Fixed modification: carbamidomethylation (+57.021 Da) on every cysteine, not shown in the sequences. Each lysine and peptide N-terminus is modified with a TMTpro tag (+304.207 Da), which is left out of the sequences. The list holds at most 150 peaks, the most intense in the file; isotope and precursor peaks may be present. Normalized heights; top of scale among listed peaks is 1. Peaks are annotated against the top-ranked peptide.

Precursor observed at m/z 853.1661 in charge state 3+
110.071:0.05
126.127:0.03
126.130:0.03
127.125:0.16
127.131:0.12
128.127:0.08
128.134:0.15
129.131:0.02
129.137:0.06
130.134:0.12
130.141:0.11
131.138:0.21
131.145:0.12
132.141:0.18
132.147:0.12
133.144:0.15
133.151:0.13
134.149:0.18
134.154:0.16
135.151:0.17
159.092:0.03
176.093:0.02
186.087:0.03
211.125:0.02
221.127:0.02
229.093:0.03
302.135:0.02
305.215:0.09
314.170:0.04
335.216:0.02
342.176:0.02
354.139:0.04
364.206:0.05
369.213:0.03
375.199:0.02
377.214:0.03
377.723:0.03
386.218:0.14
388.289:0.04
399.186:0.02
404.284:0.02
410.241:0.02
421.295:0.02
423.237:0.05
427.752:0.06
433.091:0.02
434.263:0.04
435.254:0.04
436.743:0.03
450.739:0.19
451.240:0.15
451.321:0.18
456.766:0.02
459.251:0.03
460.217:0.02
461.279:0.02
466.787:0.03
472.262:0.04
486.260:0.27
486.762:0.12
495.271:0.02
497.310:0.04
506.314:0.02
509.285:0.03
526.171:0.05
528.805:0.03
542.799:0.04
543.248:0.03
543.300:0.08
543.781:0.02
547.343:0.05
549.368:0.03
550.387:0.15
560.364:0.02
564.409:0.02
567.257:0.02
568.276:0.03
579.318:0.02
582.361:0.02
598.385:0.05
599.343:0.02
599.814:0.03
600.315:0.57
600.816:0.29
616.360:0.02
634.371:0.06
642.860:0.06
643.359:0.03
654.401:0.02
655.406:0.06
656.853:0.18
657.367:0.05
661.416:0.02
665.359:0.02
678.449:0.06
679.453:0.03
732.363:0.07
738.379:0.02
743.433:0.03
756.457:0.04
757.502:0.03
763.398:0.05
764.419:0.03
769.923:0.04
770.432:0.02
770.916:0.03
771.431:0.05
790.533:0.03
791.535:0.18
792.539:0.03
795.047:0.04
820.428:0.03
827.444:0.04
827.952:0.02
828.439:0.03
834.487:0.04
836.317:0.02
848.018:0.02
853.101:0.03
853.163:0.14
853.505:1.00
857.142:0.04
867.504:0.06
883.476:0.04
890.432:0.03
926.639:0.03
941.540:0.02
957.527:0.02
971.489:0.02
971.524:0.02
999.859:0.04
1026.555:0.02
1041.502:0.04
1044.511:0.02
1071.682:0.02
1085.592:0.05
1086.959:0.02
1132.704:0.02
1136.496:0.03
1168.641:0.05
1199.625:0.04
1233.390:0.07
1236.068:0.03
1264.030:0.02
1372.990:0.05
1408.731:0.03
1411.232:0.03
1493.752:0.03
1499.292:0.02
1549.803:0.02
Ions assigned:
- 110.07: immonium H
- 126.13: tag reporter
- 126.13: tag reporter
- 127.13: tag reporter
- 127.13: tag reporter
- 128.13: tag reporter
- 128.13: tag reporter
- 129.13: tag reporter
- 129.14: tag reporter
- 130.13: tag reporter
- 130.14: tag reporter
- 131.14: tag reporter
- 131.15: tag reporter
- 132.14: tag reporter
- 132.15: tag reporter
- 133.14: tag reporter
- 133.15: tag reporter
- 134.15: tag reporter
- 134.15: tag reporter
- 135.15: tag reporter
- 229.09: internal-NN
- 305.22: whole tag
- 314.17: internal-EAI
- 342.18: internal-INN
- 354.14: internal-SHE
- 377.21: b(4)-H2O²⁺
- 386.22: b(4)²⁺
- 434.26: b(1)
- 450.74: b(5)²⁺
- 451.24: b(5)²⁺ M+1
- 451.32: y(1)
- 486.26: b(6)²⁺
- 486.76: b(6)²⁺ M+1
- 542.80: b(7)²⁺
- 547.34: b(2)
- 550.39: y(2)
- 600.32: b(8)²⁺
- 600.82: b(8)²⁺ M+1
- 616.36: b(3)-H2O
- 634.37: b(3)
- 656.85: b(9)²⁺
- 661.42: y(3)-NH3
- 678.45: y(3)
- 679.45: y(3) M+1
- 771.43: b(4)
- 791.54: y(4)
- 792.54: y(4) M+1
- 827.44: b(12)²⁺
- 827.95: b(12)²⁺ M+1
- 853.16: precursor³⁺
- 971.52: b(6)
- 1132.70: y(7)
- 1199.63: b(8)
Best hit: EISHEAIDLINNLLQVK (0.99)
Molecular formula: C102[13C]14H195N25[15N]4O34; Calculated monoisotopic mass: 2556.4772 Da; Error: -0.3 ppm; Share of listed intensity explained: 58%; Cleavages seen: 15 of 16; Source protein: Serine/threonine-protein kinase D1 (PRKD1, Q15139); Organism: Homo sapiens; Neutral mass: 2556.476 Da

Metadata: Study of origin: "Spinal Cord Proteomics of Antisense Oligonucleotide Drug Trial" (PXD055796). Source species: Homo sapiens. Recorded for this sample: run type: fraction series; material: spinal cord tissue; extract: high-pH reversed-phase peptide fraction; fraction: 24. The peptides result from digestion with trypsin. Recorded with HCD fragmentation (instrument: Orbitrap Astral).